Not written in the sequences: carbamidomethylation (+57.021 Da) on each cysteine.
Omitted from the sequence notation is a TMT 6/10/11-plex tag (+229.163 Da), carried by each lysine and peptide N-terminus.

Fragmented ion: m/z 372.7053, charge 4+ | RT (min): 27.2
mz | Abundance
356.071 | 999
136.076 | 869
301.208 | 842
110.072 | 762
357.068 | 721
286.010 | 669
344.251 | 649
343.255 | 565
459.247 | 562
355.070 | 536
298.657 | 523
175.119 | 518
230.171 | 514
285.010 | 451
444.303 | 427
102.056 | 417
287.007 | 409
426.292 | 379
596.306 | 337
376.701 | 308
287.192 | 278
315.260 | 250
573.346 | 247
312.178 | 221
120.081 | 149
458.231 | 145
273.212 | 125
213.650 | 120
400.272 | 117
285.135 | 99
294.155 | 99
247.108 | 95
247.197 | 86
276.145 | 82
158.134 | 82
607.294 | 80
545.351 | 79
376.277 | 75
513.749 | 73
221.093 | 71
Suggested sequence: LTEYGVHFHR (prob. 99%)
Formula: C66[13C]4H103N18[15N]O17; Matched intensity: 54%; Bond coverage: 8 of 9; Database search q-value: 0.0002; Protein match: Tyrosine-protein phosphatase non-receptor type 13 (Ptpn13, G3V9S3); Position in protein: 766-775; Precursor neutral mass: 1486.792 Da
Identified fragments:
- 175.119: y1
- 312.178: y2
- 459.247: y3
- 596.306: y4
- 298.657: y4++
- 376.701: y6++
- 458.231: y7++
- 343.255: b1
- 444.303: b2
- 573.346: b3
- 513.749: y8-H2O++
- 426.292: b2-H2O
- 315.260: a1
- 545.351: a3
- 221.093: int YG
- 285.135: int HF
- 294.155: int GVH
- 102.056: Imm-E
- 110.072: Imm-H
- 120.081: Imm-F
- 136.076: Imm-Y
- 230.171: cleaved tag

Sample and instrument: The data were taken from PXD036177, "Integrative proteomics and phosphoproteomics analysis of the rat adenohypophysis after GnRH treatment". This sample is of Rattus norvegicus origin. The sample: material: adenohypophysis; multiplexed conditions: negative control and GnRH (gonadorelin) treated. The protease here was trypsin. The spectra come from Q Exactive HF, and fragmentation was by HCD.